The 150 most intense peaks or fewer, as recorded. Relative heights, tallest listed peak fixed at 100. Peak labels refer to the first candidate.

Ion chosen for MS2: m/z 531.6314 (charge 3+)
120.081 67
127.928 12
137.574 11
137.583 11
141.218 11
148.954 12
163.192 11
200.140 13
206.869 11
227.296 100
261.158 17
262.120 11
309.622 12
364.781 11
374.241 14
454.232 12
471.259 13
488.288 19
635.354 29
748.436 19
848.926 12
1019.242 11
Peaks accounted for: 261.16 is y(2) +NK, 374.24 is y(3) +L, 488.29 is y(4) +N, 635.35 is y(5) +F, 748.44 is y(6) +L, 471.26 is b(5), 454.23 is b(5)-NH3, 262.12 is int. FN, 120.08 is F immonium
Likeliest peptide: LSGNVFNILFNLNK [90%]
PTMs: none; Calculated monoisotopic mass: 1591.8722 Da; Precursor mass error: +0.1 ppm; Matched intensity: 46%; Neutral mass: 1591.872 Da; Order not shown by the fragments: L1-V5, F6-I8, N13-K14

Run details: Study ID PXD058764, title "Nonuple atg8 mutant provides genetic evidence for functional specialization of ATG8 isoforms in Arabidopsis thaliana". The sample was prepared from Arabidopsis thaliana. Sample conditions: strain: Col-0; material: seedlings, 7-day-old; extract: streptavidin pull-down of biotinylated proteins, on-bead trypsin digest. Proteolysis was carried out with trypsin. MS instrument: Orbitrap Exploris 480 | fragmentation: HCD.